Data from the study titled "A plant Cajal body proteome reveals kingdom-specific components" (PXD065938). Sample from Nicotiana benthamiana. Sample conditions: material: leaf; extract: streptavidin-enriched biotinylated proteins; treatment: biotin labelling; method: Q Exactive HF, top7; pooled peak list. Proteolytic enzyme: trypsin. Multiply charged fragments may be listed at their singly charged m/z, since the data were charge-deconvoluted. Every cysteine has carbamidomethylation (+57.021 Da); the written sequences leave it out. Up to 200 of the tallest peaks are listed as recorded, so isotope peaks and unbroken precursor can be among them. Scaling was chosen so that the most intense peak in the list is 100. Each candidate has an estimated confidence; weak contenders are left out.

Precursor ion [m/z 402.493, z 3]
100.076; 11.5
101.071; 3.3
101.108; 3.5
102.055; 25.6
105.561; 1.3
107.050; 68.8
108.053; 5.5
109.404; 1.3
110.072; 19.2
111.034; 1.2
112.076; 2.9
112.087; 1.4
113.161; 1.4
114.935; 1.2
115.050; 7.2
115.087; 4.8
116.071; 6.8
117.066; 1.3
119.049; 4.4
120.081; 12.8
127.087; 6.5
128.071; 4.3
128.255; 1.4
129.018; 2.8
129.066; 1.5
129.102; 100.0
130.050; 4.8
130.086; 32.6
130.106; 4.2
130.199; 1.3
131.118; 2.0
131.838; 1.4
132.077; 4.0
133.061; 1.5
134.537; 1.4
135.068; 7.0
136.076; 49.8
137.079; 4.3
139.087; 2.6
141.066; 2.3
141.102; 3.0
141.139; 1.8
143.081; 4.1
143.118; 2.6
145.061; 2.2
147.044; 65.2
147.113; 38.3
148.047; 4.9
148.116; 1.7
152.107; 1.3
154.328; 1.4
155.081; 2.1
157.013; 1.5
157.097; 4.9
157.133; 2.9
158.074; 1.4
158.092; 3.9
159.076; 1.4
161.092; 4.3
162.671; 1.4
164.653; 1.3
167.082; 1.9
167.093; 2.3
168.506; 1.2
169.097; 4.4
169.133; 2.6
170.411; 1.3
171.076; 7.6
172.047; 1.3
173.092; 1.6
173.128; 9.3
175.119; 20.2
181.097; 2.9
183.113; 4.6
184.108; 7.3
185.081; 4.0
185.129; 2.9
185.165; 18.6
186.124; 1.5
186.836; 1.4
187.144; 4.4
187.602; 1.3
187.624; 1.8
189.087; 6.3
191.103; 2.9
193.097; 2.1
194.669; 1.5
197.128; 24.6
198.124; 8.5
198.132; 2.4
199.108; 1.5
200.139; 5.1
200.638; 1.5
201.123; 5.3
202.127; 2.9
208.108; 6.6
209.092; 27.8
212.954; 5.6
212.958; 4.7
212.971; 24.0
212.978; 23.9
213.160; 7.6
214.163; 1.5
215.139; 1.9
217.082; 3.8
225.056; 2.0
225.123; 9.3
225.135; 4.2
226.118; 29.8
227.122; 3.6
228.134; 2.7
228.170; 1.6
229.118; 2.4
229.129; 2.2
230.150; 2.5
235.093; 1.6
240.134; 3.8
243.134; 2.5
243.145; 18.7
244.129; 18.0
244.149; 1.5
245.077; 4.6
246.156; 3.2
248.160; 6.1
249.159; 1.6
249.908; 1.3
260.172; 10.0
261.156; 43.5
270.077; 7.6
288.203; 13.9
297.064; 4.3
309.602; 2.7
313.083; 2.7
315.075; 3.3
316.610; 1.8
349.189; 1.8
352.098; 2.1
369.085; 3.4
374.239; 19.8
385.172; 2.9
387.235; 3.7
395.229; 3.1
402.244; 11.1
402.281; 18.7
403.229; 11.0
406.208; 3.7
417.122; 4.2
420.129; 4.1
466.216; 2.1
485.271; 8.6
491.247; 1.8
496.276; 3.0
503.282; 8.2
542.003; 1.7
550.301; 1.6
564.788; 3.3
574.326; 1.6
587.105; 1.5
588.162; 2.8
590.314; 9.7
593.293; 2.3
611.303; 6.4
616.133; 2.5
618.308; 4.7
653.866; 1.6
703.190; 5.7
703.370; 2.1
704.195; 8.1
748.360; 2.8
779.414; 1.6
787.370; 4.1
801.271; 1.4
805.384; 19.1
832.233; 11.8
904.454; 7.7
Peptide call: NKYEDEINK with an iron(III) ion in place of three protons (+52.911 Da); the site is not settled
P(correct): 0.90
Precursor neutral mass: 1204.457 Da
Labelled peaks: 101.108 (imm(K)) | 102.055 (imm(E)) | 129.102 (y1-H2O) | 130.086 (y1-NH3) | 130.106 (y1-H2O iso1) | 136.076 (imm(Y)) | 137.079 (imm(Y) iso1) | 147.113 (y1) | 148.116 (y1 iso1) | 187.624 (y3^2) | 225.135 (b2-H2O) | 226.118 (b2-NH3) | 227.122 (b2-NH3 iso1) | 243.145 (b2) | 244.129 (y2-NH3) | 244.149 (b2 iso1) | 261.156 (y2) | 352.098 (b5^2) | 374.239 (y3) | 406.208 (b3) | 485.271 (y4-H2O) | 503.282 (y4) | 588.162 (b4) | 618.308 (y5) | 703.190 (b5) | 832.233 (b6)